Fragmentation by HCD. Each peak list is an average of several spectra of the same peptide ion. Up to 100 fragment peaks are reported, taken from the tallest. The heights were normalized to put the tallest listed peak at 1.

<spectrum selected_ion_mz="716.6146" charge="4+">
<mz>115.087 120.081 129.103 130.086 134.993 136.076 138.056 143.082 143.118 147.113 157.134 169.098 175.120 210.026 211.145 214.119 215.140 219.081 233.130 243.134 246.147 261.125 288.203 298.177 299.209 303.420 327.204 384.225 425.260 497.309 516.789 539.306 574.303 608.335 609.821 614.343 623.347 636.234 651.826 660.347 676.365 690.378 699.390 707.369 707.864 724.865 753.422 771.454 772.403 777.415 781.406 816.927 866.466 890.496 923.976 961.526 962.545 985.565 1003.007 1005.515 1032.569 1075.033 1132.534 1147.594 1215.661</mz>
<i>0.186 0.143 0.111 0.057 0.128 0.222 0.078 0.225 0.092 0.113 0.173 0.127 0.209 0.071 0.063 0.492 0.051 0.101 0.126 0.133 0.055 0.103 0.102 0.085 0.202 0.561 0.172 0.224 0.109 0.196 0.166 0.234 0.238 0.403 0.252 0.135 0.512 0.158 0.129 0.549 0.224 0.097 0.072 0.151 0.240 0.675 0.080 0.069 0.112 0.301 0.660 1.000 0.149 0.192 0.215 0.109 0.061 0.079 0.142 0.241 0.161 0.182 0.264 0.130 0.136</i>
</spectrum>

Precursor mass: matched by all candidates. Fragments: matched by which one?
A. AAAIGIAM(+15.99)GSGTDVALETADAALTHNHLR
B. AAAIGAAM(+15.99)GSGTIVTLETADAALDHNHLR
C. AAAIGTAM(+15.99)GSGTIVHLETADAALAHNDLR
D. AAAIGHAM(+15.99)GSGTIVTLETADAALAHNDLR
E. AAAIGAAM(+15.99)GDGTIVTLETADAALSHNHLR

Answer: A, AAAIGIAM(+15.99)GSGTDVALETADAALTHNHLR.

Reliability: confident, 99%
Matched peaks: a2 (115.087), b2 (143.082), y1 (175.120), b3 (214.119), internal-LT (215.140), internal-AM(+15.99) (219.081), internal-LE (243.134), y2 (288.203), a4 (299.209), b4 (327.204), b5 (384.225), y3 (425.260), b6 (497.309), y9^2+ (516.789), y4 (539.306), y10^2+ (574.303), y11^2+ (609.821), y12-NH3^2+ (651.826), y12^2+ (660.347), y5 (676.365), y13^2+ (724.865), b9 (772.403), y6 (777.415), y14^2+ (781.406), y15^2+ (816.927), y16^2+ (866.466), y7 (890.496), y17^2+ (923.976), y8 (961.526), y8 isotope (962.545), y19^2+ (1003.007), y9 (1032.569), y21^2+ (1075.033), b13 (1132.534), y10 (1147.594)